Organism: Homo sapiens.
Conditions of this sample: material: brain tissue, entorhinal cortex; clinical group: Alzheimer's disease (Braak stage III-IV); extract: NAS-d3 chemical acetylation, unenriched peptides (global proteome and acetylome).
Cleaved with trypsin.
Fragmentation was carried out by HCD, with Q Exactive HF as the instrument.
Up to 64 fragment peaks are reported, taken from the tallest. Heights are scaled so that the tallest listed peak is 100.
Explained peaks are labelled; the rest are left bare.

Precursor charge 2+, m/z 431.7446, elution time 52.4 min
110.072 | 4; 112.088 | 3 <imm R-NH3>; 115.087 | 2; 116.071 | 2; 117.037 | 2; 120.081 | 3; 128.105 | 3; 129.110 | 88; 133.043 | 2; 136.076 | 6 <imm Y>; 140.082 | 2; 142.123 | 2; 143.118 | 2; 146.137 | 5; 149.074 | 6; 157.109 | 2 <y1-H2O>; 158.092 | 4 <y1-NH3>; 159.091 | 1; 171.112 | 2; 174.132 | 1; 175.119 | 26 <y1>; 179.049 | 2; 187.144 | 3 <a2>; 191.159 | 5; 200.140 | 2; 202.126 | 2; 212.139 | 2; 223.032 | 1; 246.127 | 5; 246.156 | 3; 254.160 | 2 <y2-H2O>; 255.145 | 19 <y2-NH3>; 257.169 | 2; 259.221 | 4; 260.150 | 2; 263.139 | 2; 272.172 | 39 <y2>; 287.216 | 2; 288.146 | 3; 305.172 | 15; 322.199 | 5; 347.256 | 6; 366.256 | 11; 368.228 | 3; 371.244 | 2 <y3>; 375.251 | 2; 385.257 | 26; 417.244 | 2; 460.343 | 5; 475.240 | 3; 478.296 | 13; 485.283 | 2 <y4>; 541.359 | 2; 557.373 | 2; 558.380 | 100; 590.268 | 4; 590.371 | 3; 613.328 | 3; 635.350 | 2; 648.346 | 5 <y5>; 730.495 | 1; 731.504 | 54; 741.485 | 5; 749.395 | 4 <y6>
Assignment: ITYNVPR [high, 99%]
Chemical formula: C39H63N11O11
Theoretical neutral mass: 861.4709 Da
Explained intensity: 21%
Species: Homo sapiens
Measured neutral mass: 861.475 Da